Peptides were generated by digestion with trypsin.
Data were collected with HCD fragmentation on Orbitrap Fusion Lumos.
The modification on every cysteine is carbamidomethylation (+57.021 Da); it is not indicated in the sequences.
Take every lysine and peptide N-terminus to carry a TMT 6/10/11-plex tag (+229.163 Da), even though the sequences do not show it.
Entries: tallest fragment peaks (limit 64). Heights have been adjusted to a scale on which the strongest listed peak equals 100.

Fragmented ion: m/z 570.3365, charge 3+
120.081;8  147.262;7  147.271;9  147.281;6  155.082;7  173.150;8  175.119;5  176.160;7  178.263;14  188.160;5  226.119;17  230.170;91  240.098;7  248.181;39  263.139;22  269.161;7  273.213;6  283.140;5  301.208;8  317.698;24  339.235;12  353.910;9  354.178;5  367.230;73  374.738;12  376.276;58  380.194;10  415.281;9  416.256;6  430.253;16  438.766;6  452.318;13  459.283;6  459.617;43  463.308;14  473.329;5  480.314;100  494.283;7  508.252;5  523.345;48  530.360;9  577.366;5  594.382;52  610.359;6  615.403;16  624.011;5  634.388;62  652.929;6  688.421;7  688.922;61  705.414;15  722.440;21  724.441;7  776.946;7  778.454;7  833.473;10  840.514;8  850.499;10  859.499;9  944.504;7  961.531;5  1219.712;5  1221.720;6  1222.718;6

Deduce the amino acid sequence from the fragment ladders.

Precursor (3+) at m/z 570.3365: neutral mass 1707.988 Da.

Take water plus a proton (19.018) as the start and read the y series from the C-terminus:
y1 376.276: +357.258 = K(+229.16)
y2 523.345: +147.069 = F
y3 594.382: +71.037 = A
y4 722.440: +128.058 = Q
y5 850.499: +128.059 = Q
Delta mass, final y ion to intact peptide (MH+): 858.50 = an unassigned stretch

b-ion series, N-terminus onward, starting at 1.007 (a proton):
b1 367.230: +366.223 = H with the terminal +229.16
b2 480.314: +113.084 = L/I
b3 577.366: +97.052 = P
b4 634.388: +57.022 = G
b6 859.499: +225.111 = possibly P + Q (order not shown)

From these steps alone: HLPG[gap 225.111]QQAFK. Each L may be isoleucine.

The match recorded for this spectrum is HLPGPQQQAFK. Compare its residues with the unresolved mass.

PQ weighs 225.111, for the gap of 225.111.
Its calculated mass is 1707.983 Da, and the precursor gives 1707.988.

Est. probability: 0.99
Identified fragments: 376.276 [y(1)], 523.345 [y(2)], 594.382 [y(3)], 722.440 [y(4)], 850.499 [y(5)], 367.230 [b(1)], 480.314 [b(2)], 577.366 [b(3)], 634.388 [b(4)], 317.698 [b(4)^2], 859.499 [b(6)], 430.253 [b(6)^2], 494.283 [b(7)^2], 705.414 [y(4)-NH3], 833.473 [y(5)-NH3], 961.531 [y(6)-NH3], 339.235 [a(1)], 452.318 [a(2)], 155.082 [int(PG)], 226.119 [int(PQ)], 283.140 [int(GPQ)], 354.178 [int(PQQ)], 380.194 [int(PGPQ)], 508.252 [int(PGPQQ)], 120.081 [immonium F], 230.170 [whole tag]